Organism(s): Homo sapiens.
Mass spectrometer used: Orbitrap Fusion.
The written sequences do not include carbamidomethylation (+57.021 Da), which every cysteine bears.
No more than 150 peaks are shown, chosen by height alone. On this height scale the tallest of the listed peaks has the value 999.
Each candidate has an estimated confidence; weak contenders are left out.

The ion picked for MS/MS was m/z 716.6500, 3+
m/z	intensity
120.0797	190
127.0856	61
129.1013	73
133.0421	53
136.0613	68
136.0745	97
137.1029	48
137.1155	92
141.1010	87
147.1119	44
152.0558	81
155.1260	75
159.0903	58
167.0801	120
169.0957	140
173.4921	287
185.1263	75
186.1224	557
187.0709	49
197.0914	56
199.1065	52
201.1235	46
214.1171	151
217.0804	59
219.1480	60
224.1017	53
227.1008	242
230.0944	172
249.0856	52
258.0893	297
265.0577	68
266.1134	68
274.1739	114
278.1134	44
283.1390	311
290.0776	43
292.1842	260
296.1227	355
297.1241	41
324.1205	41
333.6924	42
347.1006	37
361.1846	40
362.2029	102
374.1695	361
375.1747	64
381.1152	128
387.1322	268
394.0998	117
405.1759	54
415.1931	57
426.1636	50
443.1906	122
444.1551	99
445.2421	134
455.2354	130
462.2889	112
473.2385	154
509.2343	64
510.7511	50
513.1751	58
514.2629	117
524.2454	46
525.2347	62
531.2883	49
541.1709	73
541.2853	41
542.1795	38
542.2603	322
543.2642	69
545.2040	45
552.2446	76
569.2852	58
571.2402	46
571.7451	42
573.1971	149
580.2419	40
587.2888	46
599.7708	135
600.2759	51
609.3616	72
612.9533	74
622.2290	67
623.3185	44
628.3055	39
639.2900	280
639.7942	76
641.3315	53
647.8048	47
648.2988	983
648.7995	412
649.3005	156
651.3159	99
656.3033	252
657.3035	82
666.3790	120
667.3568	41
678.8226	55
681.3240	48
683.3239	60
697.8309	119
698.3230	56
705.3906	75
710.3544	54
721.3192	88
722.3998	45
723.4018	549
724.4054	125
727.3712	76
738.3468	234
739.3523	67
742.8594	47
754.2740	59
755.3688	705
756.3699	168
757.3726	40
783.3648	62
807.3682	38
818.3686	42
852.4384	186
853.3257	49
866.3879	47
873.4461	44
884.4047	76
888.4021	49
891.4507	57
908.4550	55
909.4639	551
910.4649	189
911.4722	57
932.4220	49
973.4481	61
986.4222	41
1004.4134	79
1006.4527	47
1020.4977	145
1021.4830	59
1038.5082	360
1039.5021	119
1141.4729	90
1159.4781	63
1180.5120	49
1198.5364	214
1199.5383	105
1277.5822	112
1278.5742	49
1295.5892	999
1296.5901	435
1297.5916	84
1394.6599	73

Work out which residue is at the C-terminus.
Lysine, K.

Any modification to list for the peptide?
Modified: yes (phosphorylation on S3 and a heavy SILAC label on K19).

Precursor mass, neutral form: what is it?
The expression (m/z − 1.00728) × 3 evaluates to 2146.928 Da.

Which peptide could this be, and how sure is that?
{"NVS[Phospho]PEFVPCEGEGGFGLHK[Label:13C(6)15N(2)]": "99%"}

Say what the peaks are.
120.0797 imm. F, 133.0421 imm. C(cam), 137.1155 y1-18, 155.1260 y1, 186.1224 a2, 187.0709 internal EG, 197.0914 b2-17, 199.1065 internal PE-28, 214.1171 b2, 227.1008 internal PE, 230.0944 internal PC-28, 258.0893 internal PC, 265.0577 internal S[Phospho]P, 274.1739 y2-18, 283.1390 b3-98, 290.0776 internal CE, 292.1842 y2, 333.6924 y6^2, 347.1006 internal CEG, 362.2029 y7^2, 374.1695 internal PEF, 375.1747 internal PEF+i, 381.1152 b3, 387.1322 internal PCE, 394.0998 internal S[Phospho]PE, 444.1551 internal PCEG, 455.2354 y9^2, 462.2889 y4, 473.2385 internal PEFV, 509.2343 b5-98, 510.7511 y10-18^2, 541.1709 internal S[Phospho]PEF, 542.1795 internal S[Phospho]PEF+i, 573.1971 internal PCEGE, 599.7708 y11^2, 600.2759 y11^2+i, 609.3616 y5, 639.2900 y12-18^2, 639.7942 y12-18^2+i, 648.2988 y12^2, 648.7995 y12^2+i, 649.3005 y12^2+2i, 656.3033 b6-98, 657.3035 b6-98+i, 666.3790 y6, 697.8309 y13^2, 698.3230 y13^2+i, 723.4018 y7, 724.4054 y7+i, 754.2740 b6, 755.3688 b7-98, 756.3699 b7-98+i, 757.3726 b7-98+2i, 852.4384 y8, 884.4047 y16^2, 891.4507 y9-18, 909.4639 y9, 910.4649 y9+i, 911.4722 y9+2i, 1020.4977 y10-18, 1021.4830 y10-17, 1038.5082 y10, 1039.5021 y10+i, 1180.5120 y11-18, 1198.5364 y11, 1199.5383 y11+i, 1277.5822 y12-18, 1278.5742 y12-18+i, 1295.5892 y12, 1296.5901 y12+i, 1297.5916 y12+2i, 1394.6599 y13

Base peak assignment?
At m/z 1295.5892: y12, corresponding to the last 12 residues (PCEGEGGFGLHK), charge 1+.

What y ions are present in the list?
y1, y2, y4, y5, y6, y7, y8, y9, y10, y11, y12, y13 and y16.

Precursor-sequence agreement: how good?
The error is +0.3 ppm relative to the theoretical m/z of 716.6498.